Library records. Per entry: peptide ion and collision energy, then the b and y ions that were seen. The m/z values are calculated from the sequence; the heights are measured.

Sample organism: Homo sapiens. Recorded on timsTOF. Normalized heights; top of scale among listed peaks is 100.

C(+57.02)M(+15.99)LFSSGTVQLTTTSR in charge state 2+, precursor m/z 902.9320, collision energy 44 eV
308.073 12 b2
421.157 91 b3
464.246 80 y4
565.294 100 y5
568.226 35 b4
678.378 80 y6
742.290 96 b6
806.437 69 y7
905.505 65 y8
1006.553 10 y9
1063.574 41 y10
1150.606 44 y11
1237.638 51 y12
1497.791 70 y14

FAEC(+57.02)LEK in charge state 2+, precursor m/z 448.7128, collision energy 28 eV
276.155 27 y2
348.155 26 b3
389.239 26 y3
549.270 47 y4
621.270 13 b5
678.313 100 y5
749.350 68 y6

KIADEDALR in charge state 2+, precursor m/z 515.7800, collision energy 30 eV
359.240 52 y3
474.267 20 y4
603.310 18 y5
672.320 27 b6
718.337 18 y6
789.374 100 y7
856.441 8 b8
902.458 31 y8

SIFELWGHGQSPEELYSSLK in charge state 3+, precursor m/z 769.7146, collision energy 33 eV
347.229 37 y3
477.234 43 b4
533.277 76 y9^2
576.793 53 y10^2
590.318 27 b5
597.324 69 y5
710.408 49 y6
737.862 51 y13^2
776.398 35 b6
839.451 31 y7
859.413 100 y15^2
915.955 39 y16^2
970.478 46 b8
980.476 89 y17^2
980.957 55 b17^2
1054.010 98 y18^2
1065.546 37 y9
1337.658 26 y12

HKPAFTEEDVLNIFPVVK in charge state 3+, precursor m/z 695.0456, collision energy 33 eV
266.161 86 b2
341.687 71 b6^2
442.302 89 y4
470.730 88 b8^2
528.243 98 b9^2
577.777 63 b10^2
581.319 65 b5
589.371 66 y5
634.320 90 b11^2
682.367 53 b6
691.341 84 b12^2
702.455 100 y6
811.410 38 b7
816.498 84 y7
929.582 61 y8
969.012 47 b17^2
1028.650 54 y9
1055.479 56 b9
1154.548 38 b10
1641.827 48 b14